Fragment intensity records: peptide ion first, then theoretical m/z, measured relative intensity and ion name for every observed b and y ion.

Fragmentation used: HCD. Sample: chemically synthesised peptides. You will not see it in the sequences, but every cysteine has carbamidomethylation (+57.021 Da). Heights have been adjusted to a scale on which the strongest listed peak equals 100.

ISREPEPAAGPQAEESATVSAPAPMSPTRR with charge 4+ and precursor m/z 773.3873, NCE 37
* peak_mz:175.119 intensity:35 label:y1
* peak_mz:201.123 intensity:12 label:b2
* peak_mz:356.685 intensity:4 label:b6++
* peak_mz:357.224 intensity:9 label:b3
* peak_mz:405.211 intensity:22 label:b7++
* peak_mz:422.727 intensity:13 label:y7++
* peak_mz:440.730 intensity:8 label:b8++
* peak_mz:476.248 intensity:6 label:b9++
* peak_mz:486.267 intensity:25 label:b4
* peak_mz:504.759 intensity:7 label:b10++
* peak_mz:506.771 intensity:30 label:y9++
* peak_mz:529.320 intensity:4 label:y4
* peak_mz:542.290 intensity:18 label:y10++
* peak_mz:583.320 intensity:5 label:b5
* peak_mz:585.806 intensity:34 label:y11++
* peak_mz:596.297 intensity:3 label:y17+++
* peak_mz:616.353 intensity:5 label:y5
* peak_mz:617.315 intensity:8 label:b12++
* peak_mz:635.340 intensity:25 label:y12++
* peak_mz:652.833 intensity:8 label:b13++
* peak_mz:685.864 intensity:46 label:y13++
* peak_mz:695.013 intensity:7 label:y20+++
* peak_mz:712.362 intensity:100 label:b6
* peak_mz:717.355 intensity:7 label:b14++
* peak_mz:721.383 intensity:36 label:y14++
* peak_mz:764.899 intensity:93 label:y15++
* peak_mz:809.415 intensity:6 label:b7
* peak_mz:829.420 intensity:76 label:y16++
* peak_mz:844.446 intensity:9 label:y7
* peak_mz:880.452 intensity:48 label:b8
* peak_mz:893.941 intensity:71 label:y17++
* peak_mz:915.483 intensity:4 label:y8
* peak_mz:929.460 intensity:91 label:y18++
* peak_mz:951.489 intensity:61 label:b9
* peak_mz:993.489 intensity:26 label:y19++
* peak_mz:1008.511 intensity:82 label:b10
* peak_mz:1012.536 intensity:14 label:y9
* peak_mz:1042.016 intensity:37 label:y20++
* peak_mz:1070.526 intensity:33 label:y21++
* peak_mz:1106.045 intensity:18 label:y22++
* peak_mz:1141.563 intensity:4 label:y23++
* peak_mz:1170.605 intensity:8 label:y11
* peak_mz:1190.090 intensity:3 label:y24++
* peak_mz:1233.622 intensity:7 label:b12

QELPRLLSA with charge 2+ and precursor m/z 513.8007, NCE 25
* peak_mz:177.087 intensity:55 label:y2
* peak_mz:258.108 intensity:28 label:b2
* peak_mz:290.171 intensity:4 label:y3
* peak_mz:328.708 intensity:18 label:y6++
* peak_mz:371.193 intensity:15 label:b3
* peak_mz:385.250 intensity:5 label:y7++
* peak_mz:403.255 intensity:2 label:y4
* peak_mz:425.761 intensity:6 label:b7++
* peak_mz:469.277 intensity:10 label:b8++
* peak_mz:559.356 intensity:8 label:y5
* peak_mz:656.409 intensity:100 label:y6
* peak_mz:737.430 intensity:2 label:b6
* peak_mz:769.493 intensity:51 label:y7
* peak_mz:850.515 intensity:14 label:b7
* peak_mz:898.536 intensity:8 label:y8
* peak_mz:937.547 intensity:3 label:b8

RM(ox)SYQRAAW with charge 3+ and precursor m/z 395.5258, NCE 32
* peak_mz:205.097 intensity:84 label:y1
* peak_mz:276.134 intensity:10 label:y2
* peak_mz:304.144 intensity:29 label:b2
* peak_mz:391.176 intensity:66 label:b3
* peak_mz:419.703 intensity:100 label:b6++
* peak_mz:455.222 intensity:28 label:b7++
* peak_mz:490.740 intensity:46 label:b8++
* peak_mz:503.272 intensity:33 label:y4
* peak_mz:554.239 intensity:14 label:b4
* peak_mz:631.331 intensity:84 label:y5

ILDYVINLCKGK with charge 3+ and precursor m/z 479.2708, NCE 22
* peak_mz:147.113 intensity:1 label:y1
* peak_mz:204.134 intensity:1 label:y2
* peak_mz:227.175 intensity:12 label:b2
* peak_mz:246.634 intensity:1 label:y4++
* peak_mz:303.176 intensity:1 label:y5++
* peak_mz:332.229 intensity:1 label:y3
* peak_mz:342.202 intensity:2 label:b3
* peak_mz:360.197 intensity:1 label:y6++
* peak_mz:416.739 intensity:2 label:y7++
* peak_mz:466.273 intensity:5 label:y8++
* peak_mz:492.260 intensity:2 label:y4
* peak_mz:505.266 intensity:1 label:b4
* peak_mz:547.805 intensity:9 label:y9++
* peak_mz:604.334 intensity:2 label:b5
* peak_mz:605.318 intensity:100 label:y10++
* peak_mz:661.860 intensity:47 label:y11++
* peak_mz:717.418 intensity:1 label:b6
* peak_mz:719.387 intensity:5 label:y6
* peak_mz:831.461 intensity:1 label:b7
* peak_mz:832.471 intensity:4 label:y7
* peak_mz:931.539 intensity:1 label:y8
* peak_mz:1094.603 intensity:1 label:y9

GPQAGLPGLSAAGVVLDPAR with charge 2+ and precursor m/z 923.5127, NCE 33
* peak_mz:155.081 intensity:6 label:b2
* peak_mz:175.119 intensity:7 label:y1
* peak_mz:283.140 intensity:15 label:b3
* peak_mz:343.209 intensity:94 label:y3
* peak_mz:354.177 intensity:11 label:b4
* peak_mz:411.199 intensity:16 label:b5
* peak_mz:458.236 intensity:3 label:y4
* peak_mz:524.283 intensity:21 label:b6
* peak_mz:571.320 intensity:4 label:y5
* peak_mz:621.336 intensity:2 label:b7
* peak_mz:661.875 intensity:7 label:y14++
* peak_mz:670.388 intensity:5 label:y6
* peak_mz:678.357 intensity:1 label:b8
* peak_mz:769.457 intensity:2 label:y7
* peak_mz:791.441 intensity:2 label:b9
* peak_mz:826.478 intensity:6 label:y8
* peak_mz:897.515 intensity:6 label:y9
* peak_mz:968.552 intensity:4 label:y10
* peak_mz:1055.584 intensity:12 label:y11
* peak_mz:1168.668 intensity:2 label:y12
* peak_mz:1225.690 intensity:7 label:y13
* peak_mz:1322.743 intensity:100 label:y14
* peak_mz:1435.827 intensity:4 label:y15
* peak_mz:1492.848 intensity:10 label:y16
* peak_mz:1563.885 intensity:4 label:y17

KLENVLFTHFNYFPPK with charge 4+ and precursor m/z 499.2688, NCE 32
* peak_mz:147.113 intensity:7 label:y1
* peak_mz:171.113 intensity:1 label:y3++
* peak_mz:242.186 intensity:4 label:b2
* peak_mz:244.166 intensity:41 label:y2
* peak_mz:292.674 intensity:1 label:b5++
* peak_mz:341.218 intensity:100 label:y3
* peak_mz:371.229 intensity:9 label:b3
* peak_mz:485.272 intensity:24 label:b4
* peak_mz:488.287 intensity:7 label:y4
* peak_mz:525.264 intensity:35 label:y8++
* peak_mz:541.803 intensity:2 label:b9++
* peak_mz:575.788 intensity:15 label:y9++
* peak_mz:584.340 intensity:63 label:b5
* peak_mz:615.338 intensity:1 label:b10++
* peak_mz:649.322 intensity:31 label:y10++
* peak_mz:651.350 intensity:2 label:y5
* peak_mz:672.359 intensity:10 label:b11++
* peak_mz:697.424 intensity:3 label:b6
* peak_mz:705.864 intensity:8 label:y11++
* peak_mz:753.891 intensity:2 label:b12++
* peak_mz:765.393 intensity:8 label:y6
* peak_mz:844.493 intensity:1 label:b7
* peak_mz:912.461 intensity:16 label:y7
* peak_mz:945.540 intensity:1 label:b8
* peak_mz:1049.520 intensity:5 label:y8
* peak_mz:1150.568 intensity:2 label:y9

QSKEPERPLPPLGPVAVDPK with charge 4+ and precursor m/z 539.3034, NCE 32
* peak_mz:147.113 intensity:23 label:y1
* peak_mz:216.098 intensity:7 label:b2
* peak_mz:237.121 intensity:8 label:b4++
* peak_mz:244.166 intensity:100 label:y2
* peak_mz:355.861 intensity:3 label:b9+++
* peak_mz:359.193 intensity:5 label:y3
* peak_mz:363.213 intensity:5 label:y7++
* peak_mz:388.212 intensity:8 label:b10+++
* peak_mz:458.258 intensity:7 label:b12+++
* peak_mz:458.261 intensity:7 label:y4
* peak_mz:473.235 intensity:3 label:b4
* peak_mz:529.298 intensity:23 label:y5
* peak_mz:533.288 intensity:97 label:b9++
* peak_mz:581.814 intensity:15 label:b10++
* peak_mz:628.366 intensity:12 label:y6
* peak_mz:630.341 intensity:9 label:b11++
* peak_mz:686.883 intensity:4 label:b12++
* peak_mz:715.394 intensity:22 label:b13++
* peak_mz:725.419 intensity:8 label:y7
* peak_mz:782.441 intensity:13 label:y8
* peak_mz:992.578 intensity:3 label:y10
* peak_mz:1065.569 intensity:4 label:b9

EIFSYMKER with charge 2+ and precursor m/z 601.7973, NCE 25
* peak_mz:175.119 intensity:20 label:y1
* peak_mz:243.134 intensity:51 label:b2
* peak_mz:304.162 intensity:13 label:y2
* peak_mz:390.202 intensity:10 label:b3
* peak_mz:407.200 intensity:14 label:y6++
* peak_mz:432.257 intensity:11 label:y3
* peak_mz:480.734 intensity:100 label:y7++
* peak_mz:537.276 intensity:20 label:y8++
* peak_mz:563.297 intensity:30 label:y4
* peak_mz:726.360 intensity:31 label:y5
* peak_mz:813.392 intensity:59 label:y6
* peak_mz:960.461 intensity:98 label:y7